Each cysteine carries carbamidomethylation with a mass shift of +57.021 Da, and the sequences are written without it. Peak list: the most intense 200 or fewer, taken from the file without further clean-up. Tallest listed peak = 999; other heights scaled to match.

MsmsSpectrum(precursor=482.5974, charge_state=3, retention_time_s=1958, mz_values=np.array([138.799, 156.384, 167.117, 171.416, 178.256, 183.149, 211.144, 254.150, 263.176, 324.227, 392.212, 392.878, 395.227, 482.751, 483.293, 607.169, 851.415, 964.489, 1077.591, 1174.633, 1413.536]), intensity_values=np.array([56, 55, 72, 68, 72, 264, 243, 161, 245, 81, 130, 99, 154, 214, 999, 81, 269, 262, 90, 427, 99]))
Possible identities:
1. ASLPLLSNTNCKK - high, 90%
Formula: C61H108N18O20S; Error: -0.3 ppm; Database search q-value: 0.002; Peptide ends: one end was not made by the enzyme; Order not fixed by the main ion series: A1-L3, S7-K13
Matched peaks: 1174.633 = y10; 851.415 = y7; 183.149 = internal LP-CO; 964.489 = y8; 211.144 = internal LP; 254.150 = b3-H2O; 392.212 = y10+++; 1077.591 = y9; 324.227 = internal LPL

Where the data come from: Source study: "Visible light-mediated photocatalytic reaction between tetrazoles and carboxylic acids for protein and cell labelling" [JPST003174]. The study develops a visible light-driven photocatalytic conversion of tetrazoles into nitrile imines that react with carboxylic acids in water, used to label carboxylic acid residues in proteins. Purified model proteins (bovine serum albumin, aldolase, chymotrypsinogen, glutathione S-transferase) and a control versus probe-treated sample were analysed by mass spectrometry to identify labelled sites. Protease used: trypsin. Peptide fragmentation: HCD.